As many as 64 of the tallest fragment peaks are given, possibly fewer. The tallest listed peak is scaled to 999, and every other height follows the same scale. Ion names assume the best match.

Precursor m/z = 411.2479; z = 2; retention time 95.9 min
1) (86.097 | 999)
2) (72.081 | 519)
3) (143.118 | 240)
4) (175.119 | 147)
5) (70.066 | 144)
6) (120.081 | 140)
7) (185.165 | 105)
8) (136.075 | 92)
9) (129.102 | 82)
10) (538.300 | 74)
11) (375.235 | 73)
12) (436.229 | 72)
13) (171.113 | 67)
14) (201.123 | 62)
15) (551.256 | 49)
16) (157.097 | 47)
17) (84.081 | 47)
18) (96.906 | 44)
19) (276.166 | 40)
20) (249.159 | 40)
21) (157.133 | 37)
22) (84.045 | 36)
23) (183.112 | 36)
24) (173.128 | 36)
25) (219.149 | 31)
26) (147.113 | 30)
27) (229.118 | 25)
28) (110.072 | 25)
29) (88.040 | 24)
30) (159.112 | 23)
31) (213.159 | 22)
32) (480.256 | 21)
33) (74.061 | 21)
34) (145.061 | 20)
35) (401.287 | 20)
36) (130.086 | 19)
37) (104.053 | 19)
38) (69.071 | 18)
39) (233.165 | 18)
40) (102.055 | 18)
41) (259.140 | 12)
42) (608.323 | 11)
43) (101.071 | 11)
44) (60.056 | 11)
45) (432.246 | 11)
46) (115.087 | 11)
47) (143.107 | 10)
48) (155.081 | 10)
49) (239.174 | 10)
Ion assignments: 175.119 -> y1 +R; 276.166 -> y2 +T; 375.235 -> y3 +V; 538.300 -> y4 +Y; 171.113 -> b2 +GL; 259.140 -> y2-NH3; 143.118 -> a2; 173.128 -> internal-VT-CO; 183.112 -> internal-VT-H2O; 201.123 -> internal-VT; 72.081 -> Imm-V; 74.061 -> Imm-T; 86.097 -> Imm-L/I; 136.075 -> Imm-Y
Assignment: GLLYVTR
Posterior probability: 0.98
Next best: nothing close
Theoretical neutral mass: 820.4807 Da
Bonds covered: 5 of 6
Order taken from the database: G1-L2

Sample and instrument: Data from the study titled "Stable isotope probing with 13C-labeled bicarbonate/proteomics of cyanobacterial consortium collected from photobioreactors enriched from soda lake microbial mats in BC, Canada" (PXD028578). Cell pellets lysed in SDT buffer with bead beating and heating; FASP tryptic digestion; nanoLC on 50 cm PepMap C18 column, 260 min gradient, Q Exactive Plus Orbitrap; 13C/12C of peptides by Calis-p. Conditions of this sample: organism: cyanobacterial consortium (Candidatus Phormidium alkaliphilum with heterotrophic bacteria); material: cell pellet; treatment: 13C-bicarbonate (2% 13C); setting: stirred photobioreactor, 16:8 h light:dark. Proteolysis was carried out with trypsin. Fragmentation was carried out by HCD.